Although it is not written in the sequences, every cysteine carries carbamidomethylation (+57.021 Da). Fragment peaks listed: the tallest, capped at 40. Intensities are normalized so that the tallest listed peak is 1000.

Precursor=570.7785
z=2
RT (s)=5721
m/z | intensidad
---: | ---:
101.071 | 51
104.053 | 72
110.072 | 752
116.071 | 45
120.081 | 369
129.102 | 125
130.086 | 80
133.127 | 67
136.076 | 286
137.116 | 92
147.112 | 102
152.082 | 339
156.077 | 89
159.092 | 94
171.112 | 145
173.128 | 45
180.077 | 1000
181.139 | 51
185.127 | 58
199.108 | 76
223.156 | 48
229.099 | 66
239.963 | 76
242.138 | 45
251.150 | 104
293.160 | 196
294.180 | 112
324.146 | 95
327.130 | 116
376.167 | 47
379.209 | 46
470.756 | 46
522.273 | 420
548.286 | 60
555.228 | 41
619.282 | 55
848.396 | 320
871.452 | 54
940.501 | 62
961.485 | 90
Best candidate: [Acetyl]-HLPNDPMFK (confident, 99%)
Mods: acetylation on the N-terminus; Error: -0.8 ppm; Explained intensity: 71%; Bonds covered: 5 of 8; From protein: Citrate synthase, mitochondrial (CS, O75390); Protein's organism: Homo sapiens; Residues the ladder does not order: P3-D5, P6-M7
Fragment ions: imm M 104.053, imm H 110.072, imm F 120.081, y1-H2O 129.102, y1-NH3 130.086, y1 147.112, a1 152.082, b1 180.077, int PM 229.099, b2 293.160, y2 294.180, int PND 327.130, int PMF 376.167, y4 522.273, b5 619.282, y7 848.396, y8 961.485

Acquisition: Species sampled: Homo sapiens. The sample: material: cultured cells; method: SILAC triplex (light, medium, heavy), Q Exactive HCD DDA; mixed cell types: embryonic stem cells, embryonic stem cell-derived MSC, bone marrow-derived MSC; extract: cytosolic protein fraction; fraction: 7. Cleaved with trypsin. Method used for fragmentation: HCD.